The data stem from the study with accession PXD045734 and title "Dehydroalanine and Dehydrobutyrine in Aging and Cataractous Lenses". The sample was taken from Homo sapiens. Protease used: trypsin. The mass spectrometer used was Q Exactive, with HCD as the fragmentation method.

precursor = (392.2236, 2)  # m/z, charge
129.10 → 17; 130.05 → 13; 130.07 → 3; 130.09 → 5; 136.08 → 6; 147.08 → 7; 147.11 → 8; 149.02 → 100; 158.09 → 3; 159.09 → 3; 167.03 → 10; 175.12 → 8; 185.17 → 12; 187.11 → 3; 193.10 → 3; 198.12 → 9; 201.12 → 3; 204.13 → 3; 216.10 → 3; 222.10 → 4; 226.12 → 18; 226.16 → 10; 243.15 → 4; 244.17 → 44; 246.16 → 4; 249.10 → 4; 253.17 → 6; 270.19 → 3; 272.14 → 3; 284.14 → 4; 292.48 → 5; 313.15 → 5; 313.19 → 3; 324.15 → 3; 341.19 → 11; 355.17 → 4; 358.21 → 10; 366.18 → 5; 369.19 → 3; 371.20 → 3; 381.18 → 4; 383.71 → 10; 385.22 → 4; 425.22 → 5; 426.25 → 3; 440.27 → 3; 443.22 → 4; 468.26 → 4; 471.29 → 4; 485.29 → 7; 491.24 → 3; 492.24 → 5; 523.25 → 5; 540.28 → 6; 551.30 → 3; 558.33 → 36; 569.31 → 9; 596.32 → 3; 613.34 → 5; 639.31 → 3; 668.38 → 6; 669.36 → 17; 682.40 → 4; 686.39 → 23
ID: PQSLNPK, 99%
PTMs: none
Formula: C34H58N10O11
Theoretical neutral mass: 782.4287 Da
Error: +5.1 ppm
Share of listed intensity explained: 45%
Bonds covered: 6 of 6
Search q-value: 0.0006
Protein's organism: Homo sapiens
Observed mass: 782.433 Da
Fragment assignments:
ion	m/z
y1-H2O	129.10
y1-NH3	130.09
y1	147.11
a2	198.12
b2	226.12
y2-H2O	226.16
y2	244.17
b3	313.15
y3-NH3	341.19
y3	358.21
parent-NH3²⁺	383.71
internal-QSLN	443.22
y4	471.29
b5-NH3	523.25
b5	540.28
y5	558.33
y6-H2O	668.38
y6-NH3	669.36
y6	686.39